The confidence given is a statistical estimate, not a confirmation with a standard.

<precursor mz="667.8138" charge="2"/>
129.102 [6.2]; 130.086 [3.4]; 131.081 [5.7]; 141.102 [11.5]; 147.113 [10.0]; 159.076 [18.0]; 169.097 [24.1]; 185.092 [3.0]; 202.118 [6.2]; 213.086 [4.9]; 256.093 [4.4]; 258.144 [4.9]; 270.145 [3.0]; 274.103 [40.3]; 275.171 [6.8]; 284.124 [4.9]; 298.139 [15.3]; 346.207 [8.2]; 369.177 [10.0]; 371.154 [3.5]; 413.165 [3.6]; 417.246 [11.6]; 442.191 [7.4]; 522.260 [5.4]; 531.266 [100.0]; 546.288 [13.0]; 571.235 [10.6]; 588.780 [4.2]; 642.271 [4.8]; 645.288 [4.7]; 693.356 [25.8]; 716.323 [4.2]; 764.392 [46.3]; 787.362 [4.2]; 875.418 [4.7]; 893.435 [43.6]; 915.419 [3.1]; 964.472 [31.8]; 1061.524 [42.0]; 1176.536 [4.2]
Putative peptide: TGDPAEAFEAAQK
Chance of being right: 0.99
Mods: none
Chemical formula: C57H87N15O22
Intensity explained: 96%
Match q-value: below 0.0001
Source protein: Small ribosomal subunit protein uS14 (rpsN, A0A139L2T4)
Location: 33-45
Organism: Bacteroides intestinalis
Precursor neutral mass: 1333.613 Da
Interpreted peaks: 129.10: y1-18, 130.09: y1-17, 131.08: a2, 141.10: int PA-28, 147.11: y1, 159.08: b2, 169.10: int PA, 185.09: int DP-28, 213.09: int DP, 256.09: b3-18, 258.14: y2-17, 274.10: b3, 275.17: y2, 284.12: int DPA, 298.14: int PAE, 346.21: y3, 369.18: int PAEA, 371.15: b4, 413.17: int DPAE, 417.25: y4, 442.19: b5, 522.26: y10-18^2, 531.27: y10^2, 546.29: y5, 571.24: b6, 588.78: y11^2, 642.27: b7, 645.29: int PAEAFE, 693.36: y6, 764.39: y7, 875.42: y8-18, 893.44: y8, 964.47: y9, 1061.52: y10

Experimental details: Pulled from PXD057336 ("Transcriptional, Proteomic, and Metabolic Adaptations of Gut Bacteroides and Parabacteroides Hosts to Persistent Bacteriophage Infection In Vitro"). The peptides result from digestion with trypsin. How were the spectra acquired? On Orbitrap Exploris 480, using HCD.